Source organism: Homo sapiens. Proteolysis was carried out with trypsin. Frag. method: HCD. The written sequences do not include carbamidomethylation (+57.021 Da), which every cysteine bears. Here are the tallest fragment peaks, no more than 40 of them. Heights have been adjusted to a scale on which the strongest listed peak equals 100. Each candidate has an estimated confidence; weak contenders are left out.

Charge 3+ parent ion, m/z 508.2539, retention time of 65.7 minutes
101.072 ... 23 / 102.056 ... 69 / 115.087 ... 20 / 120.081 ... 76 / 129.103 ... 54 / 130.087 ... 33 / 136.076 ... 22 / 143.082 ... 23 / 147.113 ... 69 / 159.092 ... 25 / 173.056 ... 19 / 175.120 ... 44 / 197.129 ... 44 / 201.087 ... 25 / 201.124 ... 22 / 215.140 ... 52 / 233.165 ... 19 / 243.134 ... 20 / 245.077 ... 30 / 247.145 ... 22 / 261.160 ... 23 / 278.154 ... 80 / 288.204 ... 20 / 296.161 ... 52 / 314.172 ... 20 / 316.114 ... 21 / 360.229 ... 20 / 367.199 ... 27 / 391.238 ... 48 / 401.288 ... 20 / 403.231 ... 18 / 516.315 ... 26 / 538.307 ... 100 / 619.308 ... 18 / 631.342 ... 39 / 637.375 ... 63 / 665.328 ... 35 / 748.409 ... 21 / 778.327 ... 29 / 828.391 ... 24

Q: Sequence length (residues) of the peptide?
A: 13 amino acid residues.

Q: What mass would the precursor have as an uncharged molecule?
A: 1521.740 Da [(m/z − 1.00728) × 3].

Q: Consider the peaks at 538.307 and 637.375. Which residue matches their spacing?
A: The interval measures 99.068 and matches valine (V), residue mass 99.068.

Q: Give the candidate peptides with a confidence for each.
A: ELAAEDEQVFLMK
ID confidence: 99%

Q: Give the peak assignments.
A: 147.113 = y1, 278.154 = y2, 391.238 = y3, 538.307 = y4, 637.375 = y5, 243.134 = b2, 314.172 = b3, 129.103 = y1-H2O, 130.087 = y1-NH3, 748.409 = y6-NH3, 296.161 = b3-H2O, 367.199 = b4-H2O, 102.056 = a1, 215.140 = a2, 115.087 = int(AA-CO), 143.082 = int(AA), 201.087 = int(AE), 233.165 = int(FL-CO), 245.077 = int(ED), 247.145 = int(VF), 261.160 = int(FL), 316.114 = int(AED), 360.229 = int(VFL), 101.072 = Q immonium, 120.081 = F immonium

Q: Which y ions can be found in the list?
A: y1, y2, y3, y4 and y5.

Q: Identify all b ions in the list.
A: b2 and b3.

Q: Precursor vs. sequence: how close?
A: A theoretical m/z of 508.2534 puts the error at +0.9 ppm.

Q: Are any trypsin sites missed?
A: None were missed.